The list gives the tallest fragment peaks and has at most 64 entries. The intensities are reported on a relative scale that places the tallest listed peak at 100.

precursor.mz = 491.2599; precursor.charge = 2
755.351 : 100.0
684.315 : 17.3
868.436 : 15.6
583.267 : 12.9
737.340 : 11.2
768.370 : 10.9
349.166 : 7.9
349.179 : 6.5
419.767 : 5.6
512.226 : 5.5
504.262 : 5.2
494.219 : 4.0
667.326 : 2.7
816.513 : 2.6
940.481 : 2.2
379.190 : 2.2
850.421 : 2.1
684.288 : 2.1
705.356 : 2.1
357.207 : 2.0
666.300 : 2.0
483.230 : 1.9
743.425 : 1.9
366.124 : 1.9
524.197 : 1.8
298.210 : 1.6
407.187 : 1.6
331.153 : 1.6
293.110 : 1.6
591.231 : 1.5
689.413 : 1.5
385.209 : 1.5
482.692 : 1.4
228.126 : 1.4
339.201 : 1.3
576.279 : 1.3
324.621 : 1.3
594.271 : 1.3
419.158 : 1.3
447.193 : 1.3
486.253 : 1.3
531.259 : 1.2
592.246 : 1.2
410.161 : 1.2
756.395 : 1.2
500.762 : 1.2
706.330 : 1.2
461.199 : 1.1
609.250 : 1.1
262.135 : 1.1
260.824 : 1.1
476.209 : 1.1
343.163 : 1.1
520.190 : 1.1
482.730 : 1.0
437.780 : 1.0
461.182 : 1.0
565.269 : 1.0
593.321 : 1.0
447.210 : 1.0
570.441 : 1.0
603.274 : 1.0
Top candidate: LIATAYSDK
Reliability: 0.99
Formula: C44H72N10O15 | Intensity explained: 68% | Bond coverage: 7 of 8 | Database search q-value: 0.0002 | Neutral mass: 980.505 Da | Residues whose order the peaks leave open: D8-K9
Marked peaks: 262.14: y2, 349.17: y3, 512.23: y4, 583.27: y5, 684.32: y6, 755.35: y7, 868.44: y8, 298.21: b3, 331.15: y3-H2O, 494.22: y4-H2O, 666.30: y6-H2O, 737.34: y7-H2O, 850.42: y8-H2O, 357.21: int(IATA), 366.12: int(YSD), 407.19: int(ATAY)

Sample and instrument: The enzyme used for digestion was trypsin.